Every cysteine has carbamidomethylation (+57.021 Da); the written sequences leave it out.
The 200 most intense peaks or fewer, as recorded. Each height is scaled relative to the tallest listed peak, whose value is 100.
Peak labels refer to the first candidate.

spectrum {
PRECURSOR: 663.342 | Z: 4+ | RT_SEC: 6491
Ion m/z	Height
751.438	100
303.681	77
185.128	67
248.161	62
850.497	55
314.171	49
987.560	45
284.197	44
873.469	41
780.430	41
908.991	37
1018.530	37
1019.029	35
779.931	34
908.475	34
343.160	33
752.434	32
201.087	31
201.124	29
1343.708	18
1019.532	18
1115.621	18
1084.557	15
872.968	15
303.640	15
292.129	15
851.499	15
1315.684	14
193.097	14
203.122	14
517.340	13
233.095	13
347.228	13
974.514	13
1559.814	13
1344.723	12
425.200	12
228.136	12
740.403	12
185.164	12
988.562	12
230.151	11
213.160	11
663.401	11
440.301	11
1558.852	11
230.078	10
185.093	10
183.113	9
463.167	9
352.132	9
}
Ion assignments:
183.113  internal VT-H2O
185.128  internal LA
185.164  internal VL-CO
201.087  internal AE
201.124  internal VT
213.160  internal VL
230.151  y2-H2O
248.161  y2
284.197  b3
292.129  internal GYA
314.171  internal LAE
347.228  y3
352.132  internal MGY
517.340  y5
751.438  y7
752.434  y7 isotope
779.931  y14++
780.430  y14++ isotope
850.497  y8
851.499  y8 isotope
872.968  y15++
908.475  y16++
987.560  y9
988.562  y9 isotope
1018.530  y18++
1019.029  y18++ isotope
1019.532  y18++ 2nd isotope
1115.621  y10
1343.708  y12
1344.723  y12 isotope
1558.852  y14
Suggested sequence: AVLAEMGYAWSKDIQHVSFGLVTK (0.90)
Modifications: none | Formula: C122H188N30O34S | Calculated monoisotopic mass: 2649.3625 Da | Explained intensity: 70% | Cleavages seen: 13 of 23 | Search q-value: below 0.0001 | Protein: Arginine--tRNA ligase (argS, Q8DRW2) | Observed mass: 2649.339 Da

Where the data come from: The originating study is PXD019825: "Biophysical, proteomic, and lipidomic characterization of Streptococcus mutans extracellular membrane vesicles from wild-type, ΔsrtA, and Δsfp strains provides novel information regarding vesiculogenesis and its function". The sample was prepared from Streptococcus mutans serotype C. The sample: material: cytoplasmic membrane; medium: Terleckyj defined medium; genotype: wild type. The digest was prepared with trypsin. Acquired on Q Exactive HF.